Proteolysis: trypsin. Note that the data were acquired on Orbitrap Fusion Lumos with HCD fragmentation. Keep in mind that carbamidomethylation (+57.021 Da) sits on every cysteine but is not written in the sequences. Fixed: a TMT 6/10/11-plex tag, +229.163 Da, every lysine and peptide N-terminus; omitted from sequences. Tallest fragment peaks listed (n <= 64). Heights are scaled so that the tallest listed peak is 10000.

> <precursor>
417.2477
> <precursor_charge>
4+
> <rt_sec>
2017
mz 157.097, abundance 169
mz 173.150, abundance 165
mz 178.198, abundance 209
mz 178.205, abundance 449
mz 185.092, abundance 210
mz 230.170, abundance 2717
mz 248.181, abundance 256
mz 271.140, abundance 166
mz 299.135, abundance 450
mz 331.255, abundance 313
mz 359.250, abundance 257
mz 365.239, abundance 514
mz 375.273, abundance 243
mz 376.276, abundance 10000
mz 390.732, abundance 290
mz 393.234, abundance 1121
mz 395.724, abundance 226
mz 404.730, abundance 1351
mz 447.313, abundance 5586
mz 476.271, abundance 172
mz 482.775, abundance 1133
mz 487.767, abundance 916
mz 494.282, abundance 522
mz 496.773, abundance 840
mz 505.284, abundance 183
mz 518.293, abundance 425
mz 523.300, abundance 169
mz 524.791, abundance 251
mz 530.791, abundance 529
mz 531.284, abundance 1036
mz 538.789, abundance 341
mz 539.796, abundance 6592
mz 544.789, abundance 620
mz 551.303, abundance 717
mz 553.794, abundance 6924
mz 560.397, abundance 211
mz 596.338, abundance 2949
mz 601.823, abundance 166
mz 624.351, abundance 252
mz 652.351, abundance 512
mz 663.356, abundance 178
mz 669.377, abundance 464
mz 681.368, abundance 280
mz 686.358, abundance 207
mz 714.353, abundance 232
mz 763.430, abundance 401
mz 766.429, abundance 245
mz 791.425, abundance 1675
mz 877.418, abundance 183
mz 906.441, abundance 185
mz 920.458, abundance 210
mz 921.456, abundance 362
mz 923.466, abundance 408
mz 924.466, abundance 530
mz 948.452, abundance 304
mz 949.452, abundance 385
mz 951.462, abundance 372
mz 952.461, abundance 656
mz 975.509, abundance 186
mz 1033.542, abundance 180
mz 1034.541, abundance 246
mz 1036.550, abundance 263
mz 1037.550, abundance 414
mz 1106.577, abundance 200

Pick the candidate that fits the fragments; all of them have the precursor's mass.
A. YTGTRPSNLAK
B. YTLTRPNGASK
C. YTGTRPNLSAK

A fits best. Count the b and y ions that match: 11 for A, 3 for B and 7 for C.

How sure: 99%
Assigned peaks:
m/z 376.276: y(1)
m/z 553.794: b(8)++
m/z 447.313: y(2)
m/z 230.170: cleaved tag
m/z 791.425: b(5)-NH3
m/z 404.730: b(5)++
m/z 393.234: b(1)
m/z 487.767: b(7)-H2O++
m/z 496.773: b(7)++
m/z 551.303: b(3)
m/z 544.789: b(8)-H2O++
m/z 494.282: b(2)
m/z 365.239: a(1)
m/z 652.351: b(4)
m/z 299.135: int. PSN
m/z 359.250: y(1)-NH3
m/z 395.724: b(5)-H2O++
m/z 560.397: y(3)
m/z 185.092: int. PS
m/z 1106.577: b(8)
m/z 975.509: b(7)-NH3
m/z 476.271: b(2)-H2O
m/z 157.097: int. PS-CO
m/z 601.823: b(9)-NH3++